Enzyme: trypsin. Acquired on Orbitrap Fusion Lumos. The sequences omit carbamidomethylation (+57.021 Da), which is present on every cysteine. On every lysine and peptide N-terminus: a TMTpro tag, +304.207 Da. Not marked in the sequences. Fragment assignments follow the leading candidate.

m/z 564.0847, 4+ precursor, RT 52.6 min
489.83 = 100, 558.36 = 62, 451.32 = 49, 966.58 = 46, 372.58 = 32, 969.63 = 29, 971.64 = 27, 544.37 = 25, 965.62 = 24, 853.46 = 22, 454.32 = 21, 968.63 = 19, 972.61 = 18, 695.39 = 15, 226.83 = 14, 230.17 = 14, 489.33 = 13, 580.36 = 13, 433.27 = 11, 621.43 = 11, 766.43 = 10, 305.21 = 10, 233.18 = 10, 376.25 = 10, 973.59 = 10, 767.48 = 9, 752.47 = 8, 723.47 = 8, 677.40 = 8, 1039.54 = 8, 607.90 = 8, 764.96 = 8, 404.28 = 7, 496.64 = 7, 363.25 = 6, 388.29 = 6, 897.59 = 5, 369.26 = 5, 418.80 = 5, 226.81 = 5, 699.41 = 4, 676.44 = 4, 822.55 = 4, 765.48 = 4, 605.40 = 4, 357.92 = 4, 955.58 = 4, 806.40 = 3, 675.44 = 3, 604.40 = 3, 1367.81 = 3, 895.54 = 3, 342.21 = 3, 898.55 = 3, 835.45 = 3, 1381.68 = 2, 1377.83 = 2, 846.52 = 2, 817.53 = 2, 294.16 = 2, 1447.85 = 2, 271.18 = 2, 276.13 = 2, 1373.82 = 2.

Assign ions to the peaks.
* 451.32 = y1 +K
* 580.36 = y2 +E
* 695.39 = y3 +D
* 766.43 = y4 +A
* 853.46 = y5 +S
* 1039.54 = y6 +W
* 369.26 = b1 2+ +K
* 418.80 = b2 2+ +V
* 454.32 = b3 2+ +A
* 489.83 = b4 2+ +A
* 558.36 = b5 2+ +H
* 372.58 = b5 3+
* 607.90 = b6 2+ +V
* 496.64 = b8 3+ +WS
* 835.45 = y5-H2O
* 305.21 = tag ion

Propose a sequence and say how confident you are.
KVAAHVWSADEK - 99%

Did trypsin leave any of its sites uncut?
The enzyme failed to cut after K1, giving a count of 1.

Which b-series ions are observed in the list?
b1, b2, b3, b4, b5, b6 and b8.

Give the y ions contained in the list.
y1, y2, y3, y4, y5 and y6.